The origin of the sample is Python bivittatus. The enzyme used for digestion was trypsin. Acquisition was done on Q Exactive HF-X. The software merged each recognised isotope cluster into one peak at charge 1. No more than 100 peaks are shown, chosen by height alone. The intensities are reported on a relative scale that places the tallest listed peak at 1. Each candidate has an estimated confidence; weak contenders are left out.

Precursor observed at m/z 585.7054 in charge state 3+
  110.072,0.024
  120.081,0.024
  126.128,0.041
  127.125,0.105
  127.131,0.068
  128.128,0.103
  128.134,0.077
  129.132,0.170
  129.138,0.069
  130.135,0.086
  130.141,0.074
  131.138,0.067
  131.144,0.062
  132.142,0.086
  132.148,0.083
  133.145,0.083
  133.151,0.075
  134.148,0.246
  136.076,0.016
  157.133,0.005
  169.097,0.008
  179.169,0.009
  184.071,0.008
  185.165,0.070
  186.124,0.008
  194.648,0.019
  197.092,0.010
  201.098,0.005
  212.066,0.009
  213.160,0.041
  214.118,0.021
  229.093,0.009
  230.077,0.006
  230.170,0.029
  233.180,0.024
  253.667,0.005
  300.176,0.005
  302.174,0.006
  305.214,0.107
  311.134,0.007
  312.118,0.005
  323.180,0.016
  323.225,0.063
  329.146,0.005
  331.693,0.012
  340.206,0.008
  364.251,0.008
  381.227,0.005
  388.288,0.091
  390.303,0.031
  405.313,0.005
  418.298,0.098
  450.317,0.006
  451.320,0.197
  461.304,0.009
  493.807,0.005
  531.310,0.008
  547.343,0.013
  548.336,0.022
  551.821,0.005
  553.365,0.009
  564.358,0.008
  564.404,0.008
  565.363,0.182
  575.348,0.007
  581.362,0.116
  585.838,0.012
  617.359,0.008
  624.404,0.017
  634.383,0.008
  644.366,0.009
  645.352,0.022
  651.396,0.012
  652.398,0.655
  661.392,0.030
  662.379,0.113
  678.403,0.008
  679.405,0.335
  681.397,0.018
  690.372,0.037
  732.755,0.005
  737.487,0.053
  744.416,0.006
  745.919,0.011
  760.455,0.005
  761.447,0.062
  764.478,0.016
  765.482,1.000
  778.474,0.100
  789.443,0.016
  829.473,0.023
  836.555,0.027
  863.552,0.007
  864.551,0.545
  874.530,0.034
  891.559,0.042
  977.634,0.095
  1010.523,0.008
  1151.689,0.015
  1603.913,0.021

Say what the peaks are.
tag reporter: 126.128
tag reporter: 127.125
tag reporter: 127.131
tag reporter: 128.128
tag reporter: 128.134
tag reporter: 129.132
tag reporter: 129.138
tag reporter: 130.135
tag reporter: 130.141
tag reporter: 131.138
tag reporter: 131.144
tag reporter: 132.142
tag reporter: 132.148
tag reporter: 133.145
tag reporter: 133.151
tag reporter: 134.148
imm. Y: 136.076
int LV-CO: 185.165
int VN-CO: 186.124
int NN-CO: 201.098
int LV: 213.160
int VN: 214.118
int NN: 229.093
tag ion: 305.214
y3-NH3++: 331.693
y3++: 340.206
y4-NH3++: 381.227
a1+: 390.303
b1+: 418.298
y1+: 451.320
y2-NH3+: 548.336
a2+: 553.365
y2+: 565.363
b2+: 581.362
a3+: 624.404
b3-H2O+: 634.383
b3+: 652.398
y3-H2O+: 661.392
y3-NH3+: 662.379
y3+: 679.405
a4+: 737.487
y4-NH3+: 761.447
b4+: 765.482
y4+: 778.474
a5+: 836.555
b5+: 864.551
y5-NH3+: 874.530
y5+: 891.559
b6+: 977.634

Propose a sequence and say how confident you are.
#1 (tmtpro)-LYALVLVNNK(tmtpro), probability 99%

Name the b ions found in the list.
b1, b2, b3, b4, b5 and b6.